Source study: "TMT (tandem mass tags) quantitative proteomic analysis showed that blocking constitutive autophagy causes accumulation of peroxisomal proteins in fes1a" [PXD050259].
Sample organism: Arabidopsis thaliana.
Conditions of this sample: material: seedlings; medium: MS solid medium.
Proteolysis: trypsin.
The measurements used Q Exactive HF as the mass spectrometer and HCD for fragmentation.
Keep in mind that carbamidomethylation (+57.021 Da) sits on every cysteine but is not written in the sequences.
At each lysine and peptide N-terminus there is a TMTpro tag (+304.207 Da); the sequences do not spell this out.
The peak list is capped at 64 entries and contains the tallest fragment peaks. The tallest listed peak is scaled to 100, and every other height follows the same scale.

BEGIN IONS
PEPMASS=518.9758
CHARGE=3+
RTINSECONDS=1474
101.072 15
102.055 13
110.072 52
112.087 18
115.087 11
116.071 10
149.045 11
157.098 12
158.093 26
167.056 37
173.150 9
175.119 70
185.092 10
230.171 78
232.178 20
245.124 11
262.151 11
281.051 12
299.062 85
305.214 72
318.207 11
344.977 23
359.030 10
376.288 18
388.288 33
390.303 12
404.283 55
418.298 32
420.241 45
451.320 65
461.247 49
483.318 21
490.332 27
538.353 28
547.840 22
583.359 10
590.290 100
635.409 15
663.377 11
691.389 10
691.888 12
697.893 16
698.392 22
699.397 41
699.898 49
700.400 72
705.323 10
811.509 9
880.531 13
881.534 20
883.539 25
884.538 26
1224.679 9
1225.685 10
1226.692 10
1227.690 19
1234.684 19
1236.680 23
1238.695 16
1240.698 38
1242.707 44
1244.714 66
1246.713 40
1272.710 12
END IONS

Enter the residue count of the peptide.
The peptide has 8 residues.

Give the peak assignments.
y1 +R = 175.119; y2 +S = 262.151; y4 +AQ = 461.247; y5 +E = 590.290; y6 +D = 705.323; b1 +I = 418.298; b3^2 +KD = 483.318; b4^2 +E = 547.840; b5^2 +A = 583.359; y1-NH3 = 158.093; y2-NH3 = 245.124; a1 = 390.303; immonium Q = 101.072; immonium E = 102.055; immonium R-NH3 = 112.087; tag ion = 305.214

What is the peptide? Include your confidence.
{"IKDEAQSR": 0.99}

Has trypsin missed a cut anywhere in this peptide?
1 in total, after K2.

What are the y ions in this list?
y1, y2, y4, y5 and y6.

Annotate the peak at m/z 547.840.
Peak at m/z 547.840, assigned b4^2: the first 4 residues (IKDE), charge 2+.